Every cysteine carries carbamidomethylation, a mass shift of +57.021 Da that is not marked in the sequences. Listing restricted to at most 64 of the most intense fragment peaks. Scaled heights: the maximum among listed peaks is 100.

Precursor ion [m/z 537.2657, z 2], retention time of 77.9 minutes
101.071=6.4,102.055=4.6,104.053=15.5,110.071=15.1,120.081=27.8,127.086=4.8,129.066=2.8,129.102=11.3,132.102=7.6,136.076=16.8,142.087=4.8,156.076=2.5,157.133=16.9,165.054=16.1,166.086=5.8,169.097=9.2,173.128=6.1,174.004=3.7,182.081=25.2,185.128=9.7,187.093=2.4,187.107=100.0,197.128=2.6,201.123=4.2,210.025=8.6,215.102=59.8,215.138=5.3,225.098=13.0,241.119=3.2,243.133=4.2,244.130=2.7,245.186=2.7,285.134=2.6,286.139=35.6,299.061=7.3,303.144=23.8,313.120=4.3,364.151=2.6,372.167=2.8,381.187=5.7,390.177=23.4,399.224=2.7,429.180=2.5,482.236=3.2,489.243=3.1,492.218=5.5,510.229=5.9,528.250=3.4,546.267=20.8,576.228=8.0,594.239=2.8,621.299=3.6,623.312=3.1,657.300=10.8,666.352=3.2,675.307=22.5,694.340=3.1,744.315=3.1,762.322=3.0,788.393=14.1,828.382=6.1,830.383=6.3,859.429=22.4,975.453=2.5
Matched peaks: y1 +F (166.086), y2 +H (303.144), y3 +S (390.177), y4 +V (489.243), y5 +G (546.267), y6 +E (675.307), y7 +L (788.393), y8 +A (859.429), b2 +DV (215.102), b3 +A (286.139), b4 +L (399.224), y2-H2O (285.134), y3-H2O (372.167), y5-H2O (528.250), y6-H2O (657.300), a2 (187.107), int(AL-CO) (157.133), int(AL) (185.128), int(LE-CO) (215.138), int(SH) (225.098), int(LE) (243.133), int(GVS) (244.130), int(GVSH) (381.187), immonium E (102.055), immonium H (110.071), immonium F (120.081)
Best hit: DVALEGVSHF
Match confidence: 99%
Mods: none
Formula: C48H72N12O16
Mass error: -1.9 ppm
Explained intensity: 66%
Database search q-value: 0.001
Taxon: Homo sapiens
Precursor neutral mass: 1072.517 Da
Termini: one end was not made by the enzyme

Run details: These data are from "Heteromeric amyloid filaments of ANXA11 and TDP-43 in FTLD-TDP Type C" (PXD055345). The sample was obtained from Homo sapiens. The proteins were cleaved with chymotrypsin. The peptide ions were fragmented by HCD; the mass spectrometer was Q Exactive Plus.